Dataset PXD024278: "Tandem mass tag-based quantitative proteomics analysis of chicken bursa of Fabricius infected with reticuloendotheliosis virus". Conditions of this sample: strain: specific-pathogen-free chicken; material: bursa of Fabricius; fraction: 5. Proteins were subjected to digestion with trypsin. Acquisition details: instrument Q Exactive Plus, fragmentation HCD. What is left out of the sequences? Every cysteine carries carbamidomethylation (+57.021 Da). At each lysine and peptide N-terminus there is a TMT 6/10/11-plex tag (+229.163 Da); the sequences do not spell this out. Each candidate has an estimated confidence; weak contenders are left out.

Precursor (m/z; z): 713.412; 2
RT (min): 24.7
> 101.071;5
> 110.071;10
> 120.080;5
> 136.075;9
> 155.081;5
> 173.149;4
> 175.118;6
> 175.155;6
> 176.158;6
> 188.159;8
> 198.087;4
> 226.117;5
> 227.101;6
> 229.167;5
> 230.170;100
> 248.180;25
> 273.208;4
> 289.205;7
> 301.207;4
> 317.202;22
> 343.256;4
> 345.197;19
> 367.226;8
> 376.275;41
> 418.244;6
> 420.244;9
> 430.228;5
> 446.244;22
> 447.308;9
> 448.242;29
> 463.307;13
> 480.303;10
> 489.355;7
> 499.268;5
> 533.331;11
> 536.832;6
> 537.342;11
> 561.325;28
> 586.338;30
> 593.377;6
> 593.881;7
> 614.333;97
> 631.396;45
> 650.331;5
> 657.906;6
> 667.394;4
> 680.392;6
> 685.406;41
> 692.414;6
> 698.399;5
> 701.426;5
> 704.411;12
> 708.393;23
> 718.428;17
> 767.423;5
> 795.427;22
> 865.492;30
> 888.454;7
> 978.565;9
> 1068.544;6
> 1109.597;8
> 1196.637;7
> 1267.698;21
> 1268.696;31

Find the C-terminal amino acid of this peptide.
Lysine, written K.

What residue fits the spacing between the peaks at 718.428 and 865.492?
The gap is 147.064, which matches phenylalanine (F), residue mass 147.068.

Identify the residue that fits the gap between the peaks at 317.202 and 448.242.
The spacing of 131.040 matches methionine (M), whose residue mass is 131.040.

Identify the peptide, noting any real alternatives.
- SMIFSPASK (99%)

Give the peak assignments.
{"376.275": "y1", "463.307": "y2", "631.396": "y4", "718.428": "y5", "865.492": "y6", "317.202": "b1", "448.242": "b2", "561.325": "b3", "708.393": "b4", "795.427": "b5", "430.228": "b2-18", "289.205": "a1", "420.244": "a2", "533.331": "a3", "704.411": "precursor-18^2", "120.080": "F immonium", "230.170": "whole tag"}

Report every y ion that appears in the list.
y1, y2, y4, y5 and y6.

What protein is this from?
Stromal interaction molecule 2 (STIM2, A0A8V0YEH4), residues 655 to 663.

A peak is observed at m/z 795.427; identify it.
At m/z 795.427: b5, corresponding to the first 5 residues (SMIFS), charge 1+.

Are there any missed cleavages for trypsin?
No site was missed.